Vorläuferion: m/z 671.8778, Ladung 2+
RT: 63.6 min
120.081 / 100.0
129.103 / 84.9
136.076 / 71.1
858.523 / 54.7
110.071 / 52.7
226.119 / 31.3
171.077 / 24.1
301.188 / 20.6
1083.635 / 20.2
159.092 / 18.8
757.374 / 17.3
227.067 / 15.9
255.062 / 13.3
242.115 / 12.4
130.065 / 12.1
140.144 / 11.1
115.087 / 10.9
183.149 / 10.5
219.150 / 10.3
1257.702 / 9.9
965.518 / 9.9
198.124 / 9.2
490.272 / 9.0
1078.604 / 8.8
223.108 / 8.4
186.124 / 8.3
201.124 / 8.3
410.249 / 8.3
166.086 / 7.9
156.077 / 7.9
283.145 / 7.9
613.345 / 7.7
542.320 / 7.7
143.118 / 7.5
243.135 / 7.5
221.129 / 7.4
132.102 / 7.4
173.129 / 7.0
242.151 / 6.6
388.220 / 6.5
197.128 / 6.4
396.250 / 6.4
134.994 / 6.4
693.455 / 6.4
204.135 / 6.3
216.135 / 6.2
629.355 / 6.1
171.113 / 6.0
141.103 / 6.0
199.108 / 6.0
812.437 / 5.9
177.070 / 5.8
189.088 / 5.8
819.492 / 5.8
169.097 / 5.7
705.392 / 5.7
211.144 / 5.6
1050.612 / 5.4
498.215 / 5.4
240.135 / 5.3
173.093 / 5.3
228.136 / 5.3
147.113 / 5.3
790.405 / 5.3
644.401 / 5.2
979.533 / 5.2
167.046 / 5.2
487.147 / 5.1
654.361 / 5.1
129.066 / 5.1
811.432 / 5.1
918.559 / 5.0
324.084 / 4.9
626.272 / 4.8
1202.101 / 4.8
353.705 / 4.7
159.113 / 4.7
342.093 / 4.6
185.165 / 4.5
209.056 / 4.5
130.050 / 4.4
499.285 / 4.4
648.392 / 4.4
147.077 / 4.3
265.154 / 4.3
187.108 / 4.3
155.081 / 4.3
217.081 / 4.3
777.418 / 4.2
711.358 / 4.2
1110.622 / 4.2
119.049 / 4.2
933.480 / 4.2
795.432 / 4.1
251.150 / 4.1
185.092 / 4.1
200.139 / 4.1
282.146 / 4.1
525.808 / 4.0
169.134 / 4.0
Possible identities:
  STAPQPIRNIVF, 99%
Monoisotopic mass: 1341.7405 Da | Mass error: +0.4 ppm | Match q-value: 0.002 | Protein match: ADP-ribosylation factor-binding protein GGA1 (GGA1, Q9UJY5) | Location: 549-560 | Order taken from the database: S1-T2, P4-Q5, P6-N9
Fragment ions: 120.08 = imm(F), 166.09 = y1, 171.08 = b2-H2O, 189.09 = b2, 242.12 = b3-H2O, 265.15 = y2, 542.32 = y9++, 858.52 = y7, 965.52 = b9, 1050.61 = a10, 1078.60 = b10, 1083.64 = y9

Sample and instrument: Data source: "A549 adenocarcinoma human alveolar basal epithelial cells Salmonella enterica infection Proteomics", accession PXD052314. Species listed for the study: Escherichia coli and Homo sapiens. Sample conditions: strain: A549; material: cells. No protease was used to prepare these peptides. Spectra were acquired by HCD fragmentation; the instrument was Orbitrap Exploris 480.